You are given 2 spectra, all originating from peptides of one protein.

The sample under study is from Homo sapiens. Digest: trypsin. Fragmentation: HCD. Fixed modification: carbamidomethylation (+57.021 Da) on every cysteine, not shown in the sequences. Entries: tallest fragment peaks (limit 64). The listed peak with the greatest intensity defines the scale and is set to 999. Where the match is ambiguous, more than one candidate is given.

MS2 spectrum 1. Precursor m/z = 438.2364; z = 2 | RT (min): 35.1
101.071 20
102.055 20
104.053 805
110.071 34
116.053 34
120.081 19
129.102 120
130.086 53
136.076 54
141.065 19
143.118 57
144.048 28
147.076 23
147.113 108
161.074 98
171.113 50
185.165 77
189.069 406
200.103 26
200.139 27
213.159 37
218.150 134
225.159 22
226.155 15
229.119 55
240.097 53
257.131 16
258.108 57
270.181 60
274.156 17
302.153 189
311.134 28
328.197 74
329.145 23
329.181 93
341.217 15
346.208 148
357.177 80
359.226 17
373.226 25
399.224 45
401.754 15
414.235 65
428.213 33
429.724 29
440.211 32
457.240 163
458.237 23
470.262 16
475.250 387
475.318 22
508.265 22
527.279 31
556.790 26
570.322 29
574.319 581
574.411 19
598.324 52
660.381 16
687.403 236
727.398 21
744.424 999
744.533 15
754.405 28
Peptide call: MGLVEQAK [high, 99%]
Fragment ions: 744.424 = y7, 104.053 = M immonium, 574.319 = y5, 189.069 = b2, 475.250 = y4, 687.403 = y6, 302.153 = b3, 457.240 = y4-H2O, 346.208 = y3, 218.150 = y2, 129.102 = y1-H2O, 147.113 = y1, 161.074 = a2, 329.181 = y3-NH3, 357.177 = internal-VEQ, 185.165 = internal-LV-CO, 328.197 = y3-H2O, 270.181 = internal-GLV, 143.118 = internal-GL-CO, 258.108 = internal-EQ, 229.119 = internal-VE, 130.086 = y1-NH3, 240.097 = internal-EQ-H2O, 171.113 = internal-GL, 399.224 = internal-GLVE, 213.159 = internal-LV, 428.213 = internal-VEQA, 429.724 = p-NH3^2, 311.134 = internal-EQA-H2O, 200.139 = y2-H2O, 200.103 = internal-QA, 329.145 = internal-EQA, 727.398 = y7-NH3, 101.071 = Q immonium, 102.055 = E immonium, 274.156 = a3, 470.262 = internal-LVEQ

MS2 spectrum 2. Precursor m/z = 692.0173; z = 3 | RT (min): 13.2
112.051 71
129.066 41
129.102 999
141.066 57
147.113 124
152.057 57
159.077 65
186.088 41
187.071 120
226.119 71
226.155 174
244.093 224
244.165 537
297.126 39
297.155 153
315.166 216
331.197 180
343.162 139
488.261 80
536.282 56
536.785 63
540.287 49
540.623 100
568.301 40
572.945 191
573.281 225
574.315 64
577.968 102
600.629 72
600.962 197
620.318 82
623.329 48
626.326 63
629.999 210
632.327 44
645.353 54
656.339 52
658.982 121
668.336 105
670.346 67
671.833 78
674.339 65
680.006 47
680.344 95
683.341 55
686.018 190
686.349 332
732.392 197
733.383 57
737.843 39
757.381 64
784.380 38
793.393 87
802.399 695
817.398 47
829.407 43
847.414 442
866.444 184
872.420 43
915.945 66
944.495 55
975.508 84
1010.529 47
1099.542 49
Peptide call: ADGVKPQTNSTKN[+0.9840]SAAATSPK [high, 99%]
Fragment ions: 129.102 = y1-H2O, 802.399 = y16^2, 244.165 = y2, 847.414 = y9, 686.349 = p-NH3^3, 244.093 = b3, 315.166 = a4, 629.999 = y19^3, 732.392 = y8, 686.018 = p-H2O^3, 866.444 = y17^2, 331.197 = y3, 226.155 = y2-H2O, 343.162 = b4, 147.113 = y1, 187.071 = b2, 668.336 = y20^3, 793.393 = y16-H2O^2, 975.508 = y10, 488.261 = y10^2, 671.833 = b13^2, 226.119 = internal-PQ, 915.945 = b19^2, 159.077 = a2, 574.315 = y6, 944.495 = y19^2, 645.353 = y7, 1099.542 = b11, 872.420 = b18^2, 829.407 = y9-H2O, 568.301 = b6

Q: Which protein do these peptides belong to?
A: Calcium/calmodulin-dependent protein kinase type II subunit beta (CAMK2B, Q13554).

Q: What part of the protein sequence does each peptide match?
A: MGLVEQAK (335-342), ADGVKPQTNSTKNSAAATSPK (349-369).

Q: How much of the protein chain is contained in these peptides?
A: The sequence coverage is 29 of 666 residues, equal to 4%.